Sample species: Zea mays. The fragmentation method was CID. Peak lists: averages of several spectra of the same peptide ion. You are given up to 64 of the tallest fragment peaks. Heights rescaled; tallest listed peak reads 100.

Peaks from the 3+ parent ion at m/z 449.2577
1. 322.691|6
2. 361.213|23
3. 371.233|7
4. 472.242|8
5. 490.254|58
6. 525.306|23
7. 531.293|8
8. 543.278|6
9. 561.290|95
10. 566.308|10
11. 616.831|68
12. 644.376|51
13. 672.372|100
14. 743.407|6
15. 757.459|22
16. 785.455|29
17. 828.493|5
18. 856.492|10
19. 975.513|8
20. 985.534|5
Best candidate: ITRPGFLAEVSR
Reliability: 99%
Molecular formula: C60H100N18O17
Calculated monoisotopic mass: 1344.7514 Da
Bonds covered: 8 of 11
Peak identities:
1. 322.691|6 "?"
2. 361.213|23 "y3+"
3. 371.233|7 "b3+"
4. 472.242|8 "y4-H2O+"
5. 490.254|58 "y4+"
6. 525.306|23 "b5+"
7. 531.293|8 "?"
8. 543.278|6 "y5-H2O+"
9. 561.290|95 "y5+"
10. 566.308|10 "y10++"
11. 616.831|68 "y11++"
12. 644.376|51 "a6+"
13. 672.372|100 "b6+"
14. 743.407|6 "?"
15. 757.459|22 "a7+"
16. 785.455|29 "b7+"
17. 828.493|5 "a8+"
18. 856.492|10 "b8+"
19. 975.513|8 "y9+"
20. 985.534|5 "b9+"